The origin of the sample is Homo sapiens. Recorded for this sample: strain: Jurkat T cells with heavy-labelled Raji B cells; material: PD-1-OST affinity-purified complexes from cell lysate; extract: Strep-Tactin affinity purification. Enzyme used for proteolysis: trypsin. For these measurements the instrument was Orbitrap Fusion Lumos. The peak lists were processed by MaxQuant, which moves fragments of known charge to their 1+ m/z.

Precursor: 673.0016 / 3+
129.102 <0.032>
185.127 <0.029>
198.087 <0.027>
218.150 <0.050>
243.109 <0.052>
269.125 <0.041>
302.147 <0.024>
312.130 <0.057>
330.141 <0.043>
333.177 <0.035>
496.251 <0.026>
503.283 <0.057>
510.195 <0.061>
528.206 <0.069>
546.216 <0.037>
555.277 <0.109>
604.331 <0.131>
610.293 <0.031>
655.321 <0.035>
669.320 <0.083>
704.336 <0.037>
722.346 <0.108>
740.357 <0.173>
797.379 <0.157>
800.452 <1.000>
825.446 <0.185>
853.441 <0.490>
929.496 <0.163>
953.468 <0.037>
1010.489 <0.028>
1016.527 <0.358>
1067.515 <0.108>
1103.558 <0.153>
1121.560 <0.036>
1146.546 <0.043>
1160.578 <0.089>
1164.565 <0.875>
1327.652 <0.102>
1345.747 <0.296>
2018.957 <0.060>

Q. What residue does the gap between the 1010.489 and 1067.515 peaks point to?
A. The gap amounts to 57.026; the matching residue is glycine (G) at residue mass 57.021.

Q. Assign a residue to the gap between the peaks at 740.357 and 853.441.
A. Observed 113.084, residue mass 113.084, matched to leucine or isoleucine (L/I).

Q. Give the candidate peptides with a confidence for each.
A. R(+10)NPSSSTLPGGGVQNPSADR(+10)
Confidence: confident
Other possibilities: none in contention

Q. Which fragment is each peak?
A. 185.127 -> y1+ | 555.277 -> y5+ | 669.320 -> y6+ | 797.379 -> y7+ | 953.468 -> y9+ | 1010.489 -> y10+ | 1067.515 -> y11+ | 1164.565 -> y12+ | 740.357 -> b7+ | 853.441 -> b8+ | 1121.560 -> b12+ | 1146.546 -> y12-H2O+ | 722.346 -> b7-H2O+ | 825.446 -> a8+ | 243.109 -> int QN | 269.125 -> int PGGG | 496.251 -> int PGGGVQ